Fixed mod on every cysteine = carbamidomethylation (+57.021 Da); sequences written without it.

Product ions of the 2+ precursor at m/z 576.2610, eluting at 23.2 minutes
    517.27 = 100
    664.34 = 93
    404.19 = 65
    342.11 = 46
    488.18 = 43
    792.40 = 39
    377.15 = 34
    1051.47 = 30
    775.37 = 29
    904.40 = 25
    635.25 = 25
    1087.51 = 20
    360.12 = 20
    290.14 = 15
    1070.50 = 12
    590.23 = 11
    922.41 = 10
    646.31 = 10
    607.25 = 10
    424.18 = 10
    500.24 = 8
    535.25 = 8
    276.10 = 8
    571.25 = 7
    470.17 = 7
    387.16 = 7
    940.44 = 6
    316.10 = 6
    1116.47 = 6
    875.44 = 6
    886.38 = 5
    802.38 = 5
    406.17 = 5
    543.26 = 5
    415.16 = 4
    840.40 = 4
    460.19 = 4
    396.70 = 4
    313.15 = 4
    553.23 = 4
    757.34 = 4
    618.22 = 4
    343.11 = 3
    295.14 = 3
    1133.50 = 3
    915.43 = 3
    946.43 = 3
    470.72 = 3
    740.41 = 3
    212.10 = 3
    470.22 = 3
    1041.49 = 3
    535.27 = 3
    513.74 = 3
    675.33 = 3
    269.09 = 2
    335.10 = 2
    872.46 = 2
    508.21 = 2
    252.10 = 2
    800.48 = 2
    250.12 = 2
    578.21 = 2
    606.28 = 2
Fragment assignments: 290.14 y2+ +DR, 404.19 y3+ +N, 517.27 y4+ +L, 664.34 y5+ +F, 792.40 y6+ +Q, 396.70 y6++, 470.22 y7++ +M(ox), 360.12 b3+ +(pyro)-ETM(ox), 488.18 b4+ +Q, 635.25 b5+ +F, 387.16 y3-NH3+, 500.24 y4-NH3+, 775.37 y6-NH3+, 922.41 y7-NH3+, 342.11 b3-H2O+, 424.18 b4-CH4SO+, 470.17 b4-H2O+, 571.25 b5-CH4SO+, 618.22 b5-NH3+, 460.19 a4+, 607.25 a5+, 276.10 internal M(ox)Q, 377.15 internal TM(ox)Q, 470.72 y7++ isotope
Likeliest peptide: (pyro)-ETM(ox)QFLNDR
Conf.: 75%
Neutral mass: 1150.507 Da

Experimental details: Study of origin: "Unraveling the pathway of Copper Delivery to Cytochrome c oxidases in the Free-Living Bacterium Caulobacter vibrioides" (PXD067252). Organism: Caulobacter vibrioides NA1000. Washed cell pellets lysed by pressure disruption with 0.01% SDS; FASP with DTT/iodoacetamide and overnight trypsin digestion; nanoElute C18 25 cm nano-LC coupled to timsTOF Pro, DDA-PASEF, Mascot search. Recorded for this sample: strain: NA1000; material: whole cells. Digestion of the proteins employed trypsin. Instrument: timsTOF Pro.